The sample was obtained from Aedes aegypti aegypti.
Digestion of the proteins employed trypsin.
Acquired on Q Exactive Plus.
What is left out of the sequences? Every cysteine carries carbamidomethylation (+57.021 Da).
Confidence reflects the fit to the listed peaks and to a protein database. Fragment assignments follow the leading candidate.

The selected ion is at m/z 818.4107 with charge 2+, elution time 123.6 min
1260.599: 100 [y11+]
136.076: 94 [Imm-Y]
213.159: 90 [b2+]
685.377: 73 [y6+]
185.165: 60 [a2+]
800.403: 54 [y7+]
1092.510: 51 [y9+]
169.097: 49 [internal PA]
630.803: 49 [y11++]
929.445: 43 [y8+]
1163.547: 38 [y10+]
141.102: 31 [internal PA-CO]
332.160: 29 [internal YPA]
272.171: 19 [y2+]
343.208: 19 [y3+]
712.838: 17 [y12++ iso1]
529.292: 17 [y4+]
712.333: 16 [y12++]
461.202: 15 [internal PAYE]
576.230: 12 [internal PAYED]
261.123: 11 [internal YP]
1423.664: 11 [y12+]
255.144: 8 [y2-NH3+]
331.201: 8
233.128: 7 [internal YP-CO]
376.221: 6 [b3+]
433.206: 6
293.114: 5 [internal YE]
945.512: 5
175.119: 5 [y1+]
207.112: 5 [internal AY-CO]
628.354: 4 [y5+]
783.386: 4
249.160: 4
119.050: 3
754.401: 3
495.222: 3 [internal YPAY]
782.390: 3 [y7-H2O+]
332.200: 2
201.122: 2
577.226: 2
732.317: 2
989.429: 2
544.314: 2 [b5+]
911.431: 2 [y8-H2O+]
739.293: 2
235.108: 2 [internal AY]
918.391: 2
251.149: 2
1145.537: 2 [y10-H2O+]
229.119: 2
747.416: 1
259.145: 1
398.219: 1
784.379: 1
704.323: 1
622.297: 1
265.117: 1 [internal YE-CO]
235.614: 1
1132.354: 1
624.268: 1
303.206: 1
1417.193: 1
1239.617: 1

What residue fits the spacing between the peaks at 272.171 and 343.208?
The two peaks differ by 71.037; this matches alanine (A), residue mass 71.037.

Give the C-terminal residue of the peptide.
R, that is, arginine.

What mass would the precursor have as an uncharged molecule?
Result 1634.807 Da; calc: (m/z − 1.00728) × 2.

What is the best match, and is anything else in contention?
1. VLYPAYEDGVWAPR	0.99

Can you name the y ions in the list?
y1, y2, y3, y4, y5, y6, y7, y8, y9, y10, y11 and y12.

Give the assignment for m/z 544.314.
Identity of m/z 544.314: b5+ - the first 5 residues (VLYPA), charge 1+.